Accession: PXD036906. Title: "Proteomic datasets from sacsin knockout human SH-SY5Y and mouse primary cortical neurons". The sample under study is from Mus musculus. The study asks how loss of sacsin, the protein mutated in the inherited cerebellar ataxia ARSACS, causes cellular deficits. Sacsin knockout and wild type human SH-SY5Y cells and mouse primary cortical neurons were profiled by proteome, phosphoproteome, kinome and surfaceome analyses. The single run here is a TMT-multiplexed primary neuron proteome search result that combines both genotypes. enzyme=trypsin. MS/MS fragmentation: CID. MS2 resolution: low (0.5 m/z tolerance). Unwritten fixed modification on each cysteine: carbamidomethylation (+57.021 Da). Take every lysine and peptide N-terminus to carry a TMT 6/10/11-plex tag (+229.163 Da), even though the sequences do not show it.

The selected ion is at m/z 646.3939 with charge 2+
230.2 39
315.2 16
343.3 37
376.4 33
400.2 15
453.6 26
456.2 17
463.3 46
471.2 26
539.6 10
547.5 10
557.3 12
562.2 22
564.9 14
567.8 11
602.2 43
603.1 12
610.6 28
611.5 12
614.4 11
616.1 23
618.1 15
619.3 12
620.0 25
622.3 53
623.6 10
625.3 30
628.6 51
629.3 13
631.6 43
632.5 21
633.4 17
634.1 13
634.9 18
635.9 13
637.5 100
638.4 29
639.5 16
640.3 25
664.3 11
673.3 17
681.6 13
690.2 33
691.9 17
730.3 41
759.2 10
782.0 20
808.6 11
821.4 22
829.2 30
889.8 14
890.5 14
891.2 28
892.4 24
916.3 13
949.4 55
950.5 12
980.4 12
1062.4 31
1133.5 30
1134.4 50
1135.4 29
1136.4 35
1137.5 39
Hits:
#1 LGAMQVSK: very strong, 99%
Calculated mass: 1290.7735 Da
Error: -0.2 ppm
Source protein: Succinyl-CoA:3-ketoacid coenzyme A transferase 1, mitochondrial (Oxct1, Q9D0K2)
Protein's organism: Mus musculus
Precursor neutral mass: 1290.773 Da
Stretches of unproven order: none
Labelled peaks: 376.4 -> y1, 463.3 -> y2, 562.2 -> y3, 690.2 -> y4, 821.4 -> y5, 949.4 -> y7, 343.3 -> b1, 400.2 -> b2, 471.2 -> b3, 602.2 -> b4, 730.3 -> b5, 829.2 -> b6, 916.3 -> b7, 673.3 -> y4-NH3, 315.2 -> a1, 637.5 -> prec-H2O++, 603.1 -> b4 isotope, 950.5 -> y7 isotope